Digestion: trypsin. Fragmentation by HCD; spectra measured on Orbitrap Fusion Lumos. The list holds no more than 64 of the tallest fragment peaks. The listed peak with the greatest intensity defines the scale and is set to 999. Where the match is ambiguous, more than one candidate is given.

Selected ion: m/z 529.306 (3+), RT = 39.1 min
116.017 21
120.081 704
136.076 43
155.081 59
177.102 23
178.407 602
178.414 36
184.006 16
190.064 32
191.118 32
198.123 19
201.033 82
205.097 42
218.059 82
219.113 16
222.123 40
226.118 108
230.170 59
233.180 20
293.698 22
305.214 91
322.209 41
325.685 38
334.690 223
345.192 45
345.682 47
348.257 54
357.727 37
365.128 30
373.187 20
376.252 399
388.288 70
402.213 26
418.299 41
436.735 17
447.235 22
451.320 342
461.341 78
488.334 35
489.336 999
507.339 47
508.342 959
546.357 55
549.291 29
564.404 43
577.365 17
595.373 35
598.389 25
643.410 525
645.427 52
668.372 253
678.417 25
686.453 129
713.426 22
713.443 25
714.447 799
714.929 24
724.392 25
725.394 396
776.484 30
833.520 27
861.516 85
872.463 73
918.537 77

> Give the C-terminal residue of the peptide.
K (lysine).

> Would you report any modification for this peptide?
Yes. The peptide carries the following: a TMTpro tag on the N-terminus, carbamidomethylation on C8 and a TMTpro tag on K10.

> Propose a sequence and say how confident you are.
(+304.21)-AIPGAFGC(+57.02)GK(+304.21)
Conf.: confident, 99%
Next best: n/a

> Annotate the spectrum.
451.320 y1 +K(+304.21), 508.342 y2 +G, 668.372 y3 +C(+57.02), 334.690 y3++, 725.394 y4 +G, 872.463 y5 +F, 436.735 y5++, 549.291 y8++ +PGA, 376.252 b1 +(+304.21)-A, 489.336 b2 +I, 643.410 b4 +PG, 714.447 b5 +A, 861.516 b6 +F, 918.537 b7 +G, 348.257 a1, 461.341 a2, 686.453 a5, 833.520 a6, 155.081 PG internal, 177.102 FG-CO internal, 190.064 GC(+57.02)-CO internal, 191.118 AF-CO internal, 205.097 FG internal, 218.059 GC(+57.02) internal, 219.113 AF internal, 226.118 PGA internal, 365.128 FGC(+57.02) internal, 373.187 PGAF internal, 120.081 imm F, 305.214 cleaved tag

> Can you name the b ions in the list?
b1, b2, b4, b5, b6 and b7.

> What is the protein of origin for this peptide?
V-type proton ATPase catalytic subunit A (ATP6V1A, P38606), residues 247 to 256.